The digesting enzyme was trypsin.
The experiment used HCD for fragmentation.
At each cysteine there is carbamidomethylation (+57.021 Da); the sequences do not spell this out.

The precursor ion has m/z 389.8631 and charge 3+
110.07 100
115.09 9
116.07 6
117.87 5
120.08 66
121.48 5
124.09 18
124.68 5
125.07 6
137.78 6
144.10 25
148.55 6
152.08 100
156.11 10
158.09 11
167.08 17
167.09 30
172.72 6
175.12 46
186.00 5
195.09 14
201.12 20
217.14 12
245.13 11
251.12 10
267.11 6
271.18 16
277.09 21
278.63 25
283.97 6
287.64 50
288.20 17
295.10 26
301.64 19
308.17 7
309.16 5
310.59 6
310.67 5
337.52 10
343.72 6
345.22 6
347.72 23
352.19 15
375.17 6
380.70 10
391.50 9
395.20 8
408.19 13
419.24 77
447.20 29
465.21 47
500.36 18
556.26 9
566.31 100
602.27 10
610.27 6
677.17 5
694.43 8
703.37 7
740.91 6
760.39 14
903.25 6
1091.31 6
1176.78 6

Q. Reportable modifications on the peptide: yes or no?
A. Yes. Reportable: acetylation on the N-terminus.

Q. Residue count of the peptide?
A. A total of 9 residues.

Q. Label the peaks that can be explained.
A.
175.12,y1+ +R
288.20,y2+ +L
419.24,y3+ +M
566.31,y4+ +F
703.37,y5+ +H
352.19,y5++
760.39,y6+ +G
380.70,y6++
295.10,b2+ +(ac)-HD
408.19,b3+ +L
465.21,b4+ +G
602.27,b5+ +H
301.64,b5++
375.17,b6++ +F
158.09,y1-NH3+
271.18,y2-NH3+
277.09,b2-H2O+
447.20,b4-H2O+
152.08,a1+
267.11,a2+
167.09,GH-CO internal
195.09,GH internal
217.14,ML-CO internal
245.13,ML internal
308.17,LGH internal
110.07,imm. H
120.08,imm. F

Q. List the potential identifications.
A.
- (ac)-HDLGHFMLR, 99%

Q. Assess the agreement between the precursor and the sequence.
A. Referenced to the computed m/z of 389.8624, the error is +1.7 ppm.

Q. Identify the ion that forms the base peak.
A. The ion at m/z 152.08 is a1+, corresponding to the first residue (H), charge 1+, minus CO.

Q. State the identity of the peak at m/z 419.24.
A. m/z 419.24: y3+, the last 3 residues (MLR), charge 1+.

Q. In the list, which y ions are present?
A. y1, y2, y3, y4, y5 and y6.